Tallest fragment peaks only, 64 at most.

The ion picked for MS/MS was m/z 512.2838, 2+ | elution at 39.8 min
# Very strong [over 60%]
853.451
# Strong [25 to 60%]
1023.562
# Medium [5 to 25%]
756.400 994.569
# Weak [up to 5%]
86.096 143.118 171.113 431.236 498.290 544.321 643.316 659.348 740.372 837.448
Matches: {"GIPPDQQRL": "99%"}
Elemental formula: C44H74N14O14
Calculated monoisotopic mass: 1022.5509 Da
Mass error: +2.1 ppm
Share of listed intensity explained: 87%
Bond coverage: 4 of 8
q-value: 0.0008
Measured neutral mass: 1022.553 Da
Residues whose order the peaks leave open: G1-I2, Q6-L9
Ions assigned:
ion	m/z
imm(L/I)	86.096
a2	143.118
b2	171.113
y4	544.321
y5	659.348
y6	756.400
y7	853.451
prec	1023.562

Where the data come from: Species of origin: Homo sapiens. No protease was added before measurement. Measurements were performed with Orbitrap Fusion as the instrument.